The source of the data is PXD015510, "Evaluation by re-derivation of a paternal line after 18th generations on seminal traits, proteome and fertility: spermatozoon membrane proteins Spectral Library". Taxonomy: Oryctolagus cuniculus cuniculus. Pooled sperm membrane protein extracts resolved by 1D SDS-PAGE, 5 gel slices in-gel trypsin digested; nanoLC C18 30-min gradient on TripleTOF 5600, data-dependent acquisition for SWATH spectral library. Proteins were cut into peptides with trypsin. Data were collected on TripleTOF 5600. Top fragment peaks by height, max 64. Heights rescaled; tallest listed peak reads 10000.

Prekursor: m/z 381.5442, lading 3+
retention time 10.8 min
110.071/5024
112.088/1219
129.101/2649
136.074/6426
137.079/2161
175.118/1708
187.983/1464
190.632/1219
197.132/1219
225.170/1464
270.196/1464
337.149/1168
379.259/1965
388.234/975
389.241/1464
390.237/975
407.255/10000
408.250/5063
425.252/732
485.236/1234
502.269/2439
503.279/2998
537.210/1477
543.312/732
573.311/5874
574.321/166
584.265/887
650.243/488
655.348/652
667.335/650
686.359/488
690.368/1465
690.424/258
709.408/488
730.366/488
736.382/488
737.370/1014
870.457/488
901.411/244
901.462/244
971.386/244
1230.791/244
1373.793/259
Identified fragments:
110.07,immonium H
112.09,immonium R-NH3
136.07,immonium Y
175.12,y_1
270.20,b_2
379.26,a_3
388.23,y_3
389.24,b_3-H2O
407.26,b_3
502.27,y_4
573.31,y_5
736.38,y_6
737.37,b_6-H2O
Sequence: RLHYANNVR [0.99]
Mods: none
Chemical formula: C49H79N19O13
Mass error: +0.3 ppm
Explained intensity: 55%
From protein: Ectonucleotide pyrophosphatase/phosphodiesterase family member 3 (ENPP3, G1T7E8)
Residues whose order the peaks leave open: R1-L2, N7-V8